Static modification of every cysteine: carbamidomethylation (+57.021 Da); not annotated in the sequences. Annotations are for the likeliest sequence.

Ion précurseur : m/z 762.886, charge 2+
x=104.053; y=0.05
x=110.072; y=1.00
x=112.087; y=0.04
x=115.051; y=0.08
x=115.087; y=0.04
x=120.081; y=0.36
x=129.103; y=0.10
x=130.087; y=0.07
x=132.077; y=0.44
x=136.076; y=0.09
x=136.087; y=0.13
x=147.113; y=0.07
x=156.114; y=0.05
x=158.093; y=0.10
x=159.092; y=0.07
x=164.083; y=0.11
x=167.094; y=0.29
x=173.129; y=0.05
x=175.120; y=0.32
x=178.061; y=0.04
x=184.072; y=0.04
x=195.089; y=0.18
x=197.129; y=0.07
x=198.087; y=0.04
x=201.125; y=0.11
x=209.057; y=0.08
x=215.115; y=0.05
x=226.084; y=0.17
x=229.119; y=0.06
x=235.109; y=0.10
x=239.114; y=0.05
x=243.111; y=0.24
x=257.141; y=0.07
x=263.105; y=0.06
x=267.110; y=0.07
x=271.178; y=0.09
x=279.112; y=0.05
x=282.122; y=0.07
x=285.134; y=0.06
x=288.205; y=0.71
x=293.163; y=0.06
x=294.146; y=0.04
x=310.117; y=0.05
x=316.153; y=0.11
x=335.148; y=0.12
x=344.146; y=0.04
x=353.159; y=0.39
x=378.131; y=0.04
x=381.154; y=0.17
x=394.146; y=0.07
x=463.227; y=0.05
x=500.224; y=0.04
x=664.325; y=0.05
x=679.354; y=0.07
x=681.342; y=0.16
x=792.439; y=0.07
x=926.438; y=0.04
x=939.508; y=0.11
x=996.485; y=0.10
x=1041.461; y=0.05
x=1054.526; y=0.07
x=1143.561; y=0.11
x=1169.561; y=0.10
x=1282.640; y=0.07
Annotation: 147.113 = y1, 679.354 = y5, 792.439 = y6, 939.508 = y7, 1054.526 = y8, 1169.561 = y9, 1282.640 = y10, 243.111 = b2, 129.103 = y1-18, 130.087 = y1-17, 226.084 = b2-17, 215.115 = a2, 112.087 = immonium R-17, 120.081 = immonium F
Leading candidate: NQIDDFLNRFDK
Estimated confidence: confident, 99%
Modifications: none | Formula: C67H101N19O22 | Theoretical neutral mass: 1523.7369 Da | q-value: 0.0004 | Source protein: Tegument antigen (CSKR_100329, A0A8T1MJ79) | Taxon: Clonorchis sinensis | Measured neutral mass: 1523.757 Da | Residues the ladder does not order: N1-Q2, N8-D11

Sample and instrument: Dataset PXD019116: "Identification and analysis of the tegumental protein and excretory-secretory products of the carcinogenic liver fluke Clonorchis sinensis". Organisms in this study: Rattus norvegicus and Clonorchis sinensis. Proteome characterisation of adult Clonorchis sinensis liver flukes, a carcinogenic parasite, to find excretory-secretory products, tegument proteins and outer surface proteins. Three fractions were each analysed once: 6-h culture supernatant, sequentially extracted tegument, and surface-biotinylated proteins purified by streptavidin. Experimental condition: time: adult stage. Protease: trypsin. Note that the instrument was LTQ Orbitrap Elite.